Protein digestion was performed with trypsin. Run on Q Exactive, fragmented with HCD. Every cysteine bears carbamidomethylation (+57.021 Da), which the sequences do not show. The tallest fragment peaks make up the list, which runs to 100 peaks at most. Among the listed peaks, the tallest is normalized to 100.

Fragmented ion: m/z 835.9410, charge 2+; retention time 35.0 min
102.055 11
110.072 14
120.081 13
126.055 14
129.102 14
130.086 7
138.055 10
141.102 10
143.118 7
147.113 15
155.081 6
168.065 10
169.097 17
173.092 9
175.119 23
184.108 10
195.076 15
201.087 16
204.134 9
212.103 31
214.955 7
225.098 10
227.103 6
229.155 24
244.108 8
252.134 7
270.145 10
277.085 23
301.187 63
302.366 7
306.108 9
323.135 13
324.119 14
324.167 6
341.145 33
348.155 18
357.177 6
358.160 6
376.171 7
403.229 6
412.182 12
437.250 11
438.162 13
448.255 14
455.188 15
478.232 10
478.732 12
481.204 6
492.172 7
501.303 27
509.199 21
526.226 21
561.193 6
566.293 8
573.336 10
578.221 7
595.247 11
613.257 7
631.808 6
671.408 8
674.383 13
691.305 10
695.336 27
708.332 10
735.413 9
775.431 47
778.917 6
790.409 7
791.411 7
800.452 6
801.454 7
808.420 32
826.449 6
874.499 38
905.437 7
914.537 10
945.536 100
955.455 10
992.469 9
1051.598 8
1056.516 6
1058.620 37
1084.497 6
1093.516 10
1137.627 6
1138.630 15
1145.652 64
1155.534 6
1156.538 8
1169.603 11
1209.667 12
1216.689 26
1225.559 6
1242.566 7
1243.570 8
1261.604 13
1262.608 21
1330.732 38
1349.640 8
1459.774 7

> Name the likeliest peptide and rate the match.
NPENASIAVTTGLLDR
Probability: 0.99

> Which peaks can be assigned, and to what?
y1 (175.119), y3 (403.229), y5 (573.336), y6 (674.383), y7 (775.431), y8 (874.499), y9 (945.536), y10 (1058.620), y11 (1145.652), y12 (1216.689), y13 (1330.732), y14 (1459.774), y15²⁺ (778.917), b2 (212.103), b3 (341.145), b4 (455.188), b5 (526.226), b6 (613.257), b2-NH3 (195.076), b3-H2O (323.135), b3-NH3 (324.119), b4-NH3 (438.162), b5-NH3 (509.199), b6-H2O (595.247), b7-H2O (708.332), a2 (184.108), PE internal (227.103), PENA internal (412.182), imm. E (102.055)

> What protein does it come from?
Protease HtpX (htpX, Q5ZZ31), residues 102 to 117.

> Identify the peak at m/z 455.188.
That peak, m/z 455.188, is b4: the first 4 residues (NPEN), charge 1+.

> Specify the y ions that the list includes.
y1, y3, y5, y6, y7, y8, y9, y10, y11, y12, y13, y14 and y15.